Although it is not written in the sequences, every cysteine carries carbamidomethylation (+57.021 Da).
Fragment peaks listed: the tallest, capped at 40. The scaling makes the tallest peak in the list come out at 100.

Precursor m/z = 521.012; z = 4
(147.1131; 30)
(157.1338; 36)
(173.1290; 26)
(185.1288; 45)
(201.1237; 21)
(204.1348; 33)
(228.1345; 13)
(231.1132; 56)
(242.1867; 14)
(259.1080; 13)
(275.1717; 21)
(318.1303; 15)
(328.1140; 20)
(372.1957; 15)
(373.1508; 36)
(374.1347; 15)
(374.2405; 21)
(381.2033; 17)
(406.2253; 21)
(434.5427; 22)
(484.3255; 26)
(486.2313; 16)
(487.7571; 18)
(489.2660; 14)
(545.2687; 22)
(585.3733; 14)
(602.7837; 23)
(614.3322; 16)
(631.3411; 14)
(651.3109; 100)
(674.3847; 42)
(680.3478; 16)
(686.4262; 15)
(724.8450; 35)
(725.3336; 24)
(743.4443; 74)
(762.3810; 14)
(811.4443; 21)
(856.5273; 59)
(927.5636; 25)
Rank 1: EFDLKFPDDYHGKDVAGK
P(correct): 90%
Modifications: none; Formula: C95H137N23O30; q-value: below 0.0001; Protein: Trigger factor (tig, A0A102NEB0); Protein positions: 223-240; Measured neutral mass: 2080.019 Da; Residues the ladder does not order: E1-K5, G12-K13
Ions assigned:
- y12++, 651.3109
- y7, 674.3847
- y13++, 724.8450
- y2, 204.1348
- y1, 147.1131
- y11++, 602.7837
- y12+++, 434.5427
- y10++, 545.2687
- y3, 275.1717
- y8, 811.4443
- y8++, 406.2253
- y4, 374.2405
- int(PDD), 328.1140
- y9++, 487.7571
- b3-H2O, 374.1347
- y5, 489.2660
- b6-H2O, 762.3810
- int(LK), 242.1867
- b2-H2O, 259.1080
- int(VAG), 228.1345
Probably co-isolated: IALGTTPIVR (2+), giving b2 185.1288, y4 484.3255, y5 585.3733, y7 743.4443, y8 856.5273, y9 927.5636

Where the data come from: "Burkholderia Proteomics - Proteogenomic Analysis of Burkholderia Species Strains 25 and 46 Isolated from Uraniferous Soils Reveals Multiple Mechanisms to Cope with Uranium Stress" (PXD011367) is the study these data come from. The sample was taken from Burkholderia sp. H5.7(2011). Sample conditions: strain: SRS-46; genome: SAMN08567954; material: cells; treatment: untreated (no uranium); dose: 0 µM uranium; time: 1 day; medium: 4 M medium with 0.04% yeast extract. The protease here was trypsin. Acquired on Q Exactive.